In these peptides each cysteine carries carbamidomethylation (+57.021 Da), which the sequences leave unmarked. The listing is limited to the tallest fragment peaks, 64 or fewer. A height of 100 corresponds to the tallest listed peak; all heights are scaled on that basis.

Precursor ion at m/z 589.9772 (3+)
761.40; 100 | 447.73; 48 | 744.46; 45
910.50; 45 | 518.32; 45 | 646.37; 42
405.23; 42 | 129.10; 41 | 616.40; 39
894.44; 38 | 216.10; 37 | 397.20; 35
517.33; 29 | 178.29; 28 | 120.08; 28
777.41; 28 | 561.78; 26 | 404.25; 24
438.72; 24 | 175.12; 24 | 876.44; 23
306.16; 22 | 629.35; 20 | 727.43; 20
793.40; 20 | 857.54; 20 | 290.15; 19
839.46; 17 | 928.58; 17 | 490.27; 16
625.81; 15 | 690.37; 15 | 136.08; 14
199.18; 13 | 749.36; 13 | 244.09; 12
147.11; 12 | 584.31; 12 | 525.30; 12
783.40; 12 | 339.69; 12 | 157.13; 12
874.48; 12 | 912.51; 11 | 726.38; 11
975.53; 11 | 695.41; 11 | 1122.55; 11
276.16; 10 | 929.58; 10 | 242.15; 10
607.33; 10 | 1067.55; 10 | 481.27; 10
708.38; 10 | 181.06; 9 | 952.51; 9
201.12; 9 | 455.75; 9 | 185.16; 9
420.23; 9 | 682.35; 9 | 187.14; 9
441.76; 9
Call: ADHRVVDTIDQLVMR
Estimated probability: 99%
Elemental formula: C74H126N24O24S; Calculated monoisotopic mass: 1766.9098 Da; Mass error: +0.0 ppm; Share of listed intensity explained: 47%; Bond coverage: 10 of 14; From protein: SURP and G-patch domain-containing protein 2 (Sugp2, Q8CH09); Taxon: Mus musculus; Order not fixed by the main ion series: A1-V5
Identified fragments:
761.40; 100 <y6> | 447.73; 48 <b8++> | 744.46; 45 <none>
910.50; 45 <none> | 518.32; 45 <y4> | 646.37; 42 <y5>
405.23; 42 <y3> | 129.10; 41 <none> | 616.40; 39 <none>
894.44; 38 <b8> | 216.10; 37 <none> | 397.20; 35 <b7++>
517.33; 29 <none> | 178.29; 28 <none> | 120.08; 28 <none>
777.41; 28 <none> | 561.78; 26 <b10++> | 404.25; 24 <none>
438.72; 24 <b8-H2O++> | 175.12; 24 <y1> | 876.44; 23 <b8-H2O>
306.16; 22 <y2> | 629.35; 20 <y5-NH3> | 727.43; 20 <none>
793.40; 20 <b7> | 857.54; 20 <none> | 290.15; 19 <b5++>
839.46; 17 <none> | 928.58; 17 <none> | 490.27; 16 <none>
625.81; 15 <b11++> | 690.37; 15 <none> | 136.08; 14 <none>
199.18; 13 <none> | 749.36; 13 <none> | 244.09; 12 <internal DQ>
147.11; 12 <none> | 584.31; 12 <parent-NH3+++> | 525.30; 12 <none>
783.40; 12 <none> | 339.69; 12 <b6++> | 157.13; 12 <none>
874.48; 12 <y7> | 912.51; 11 <none> | 726.38; 11 <none>
975.53; 11 <y8> | 695.41; 11 <none> | 1122.55; 11 <b10>
276.16; 10 <none> | 929.58; 10 <none> | 242.15; 10 <internal QL>
607.33; 10 <none> | 1067.55; 10 <none> | 481.27; 10 <none>
708.38; 10 <none> | 181.06; 9 <none> | 952.51; 9 <none>
201.12; 9 <none> | 455.75; 9 <none> | 185.16; 9 <none>
420.23; 9 <none> | 682.35; 9 <b12++> | 187.14; 9 <none>
441.76; 9 <none>
Apparently also in the isolation window: SQADKPVLAIQVLGTVK, 3+, precursor 589.68. Ions: y1 147.11, b2 216.10, y4 404.25, y5 517.33, y6 616.40, b7 726.38, y7 744.46, b8 839.46, y8 857.54, b9 910.50, y9 928.58

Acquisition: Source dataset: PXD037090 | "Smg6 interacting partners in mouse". organism=Mus musculus. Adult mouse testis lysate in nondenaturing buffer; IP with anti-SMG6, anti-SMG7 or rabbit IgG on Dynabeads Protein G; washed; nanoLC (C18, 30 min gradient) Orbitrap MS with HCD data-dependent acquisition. Experimental condition: material: chromatoid body from testis; genotype: control (Smg6 floxed, Ngn3-Cre negative); extract: DDX4 immunoprecipitation (chromatoid body isolation). The protease here was trypsin. MS2 spectra: HCD, acquired on LTQ Orbitrap Elite.